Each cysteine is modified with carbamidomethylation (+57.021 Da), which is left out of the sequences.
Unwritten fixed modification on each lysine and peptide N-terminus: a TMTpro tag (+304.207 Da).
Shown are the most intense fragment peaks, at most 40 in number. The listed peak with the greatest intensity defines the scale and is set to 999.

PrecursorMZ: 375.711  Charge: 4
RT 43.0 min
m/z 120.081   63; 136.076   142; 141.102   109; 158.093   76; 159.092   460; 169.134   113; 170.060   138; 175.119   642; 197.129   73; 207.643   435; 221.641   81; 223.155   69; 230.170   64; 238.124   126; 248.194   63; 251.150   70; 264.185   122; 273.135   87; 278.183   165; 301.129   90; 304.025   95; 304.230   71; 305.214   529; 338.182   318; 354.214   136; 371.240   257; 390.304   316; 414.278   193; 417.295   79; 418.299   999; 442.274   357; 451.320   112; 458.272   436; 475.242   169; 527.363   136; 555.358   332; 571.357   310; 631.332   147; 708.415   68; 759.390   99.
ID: HLWQGVHYR (confidence 99%)
Monoisotopic mass: 1498.8118 Da | Bond coverage: 7 of 8 | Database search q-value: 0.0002 | Protein: Reticulon 4 interacting protein 1 (Rtn4ip1, A0ABK0LH61) | Species: Rattus norvegicus | Neutral mass: 1498.815 Da | Stretches of unproven order: G5-V6
Fragment annotation:
y1: 175.119
intact tag: 305.214
imm. W: 159.092
b1: 442.274
b2: 555.358
y2: 338.182
a1: 414.278
y3: 475.242
b2^2+: 278.183
y5: 631.332
imm. Y: 136.076
a2: 527.363
y3^2+: 238.124
y6: 759.390
HY internal: 301.129
HY-CO internal: 273.135
b1^2+: 221.641
y1-NH3: 158.093

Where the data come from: The biological source of the sample is Rattus norvegicus. Sample conditions: strain: Wistar (RjHan:WI), male; material: liver; fraction: 1. Protein cleavage by trypsin. Spectra were recorded on Q Exactive HF using HCD fragmentation.